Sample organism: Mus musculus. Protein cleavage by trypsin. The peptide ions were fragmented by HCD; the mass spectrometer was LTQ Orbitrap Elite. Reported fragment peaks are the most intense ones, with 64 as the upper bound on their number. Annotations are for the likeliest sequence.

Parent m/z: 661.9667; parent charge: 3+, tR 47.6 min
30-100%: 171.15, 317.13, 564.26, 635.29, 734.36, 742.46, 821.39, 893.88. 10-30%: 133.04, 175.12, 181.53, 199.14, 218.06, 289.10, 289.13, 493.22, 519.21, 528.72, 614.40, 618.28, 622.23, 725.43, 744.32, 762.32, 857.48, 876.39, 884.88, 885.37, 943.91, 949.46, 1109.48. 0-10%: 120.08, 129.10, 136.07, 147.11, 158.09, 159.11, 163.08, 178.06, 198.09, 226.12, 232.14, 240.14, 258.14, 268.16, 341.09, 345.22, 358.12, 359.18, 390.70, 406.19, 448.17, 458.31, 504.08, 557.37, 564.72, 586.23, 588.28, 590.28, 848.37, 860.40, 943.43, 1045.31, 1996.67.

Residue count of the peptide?
It contains 19 residues.

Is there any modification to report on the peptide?
Yes, carbamidomethylation on C1, carbamidomethylation on C10 and carbamidomethylation on C17.

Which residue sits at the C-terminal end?
Arginine, written R.

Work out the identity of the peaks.
175.12 (y(1)) | 406.19 (y(3)) | 493.22 (y(4)) | 564.26 (y(5)) | 635.29 (y(6)) | 734.36 (y(7)) | 821.39 (y(8)) | 949.46 (y(9)) | 1109.48 (y(10)) | 218.06 (b(2)) | 317.13 (b(3)) | 448.17 (b(4)) | 519.21 (b(5)) | 618.28 (b(6)) | 762.32 (b(8)) | 158.09 (y(1)-NH3) | 359.18 (y(7)-NH3++) | 744.32 (b(8)-H2O) | 133.04 (a(1)) | 289.13 (a(3)) | 590.28 (a(6)) | 240.14 (AVS-H2O internal) | 258.14 (AVS internal) | 289.10 (C(+57.02)Q internal)

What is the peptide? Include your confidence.
C(+57.02)GVMAVSGLC(+57.02)QSVAASC(+57.02)AR - 0.99

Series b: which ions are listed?
b2, b3, b4, b5, b6 and b8.

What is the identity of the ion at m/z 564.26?
Peak m/z 564.26 -> y(5): the last 5 residues (ASCAR), charge 1+.

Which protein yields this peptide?
Microfibrillar-associated protein 2 (Mfap2, P55002), residues 160 to 178 (shared; other genes: 1).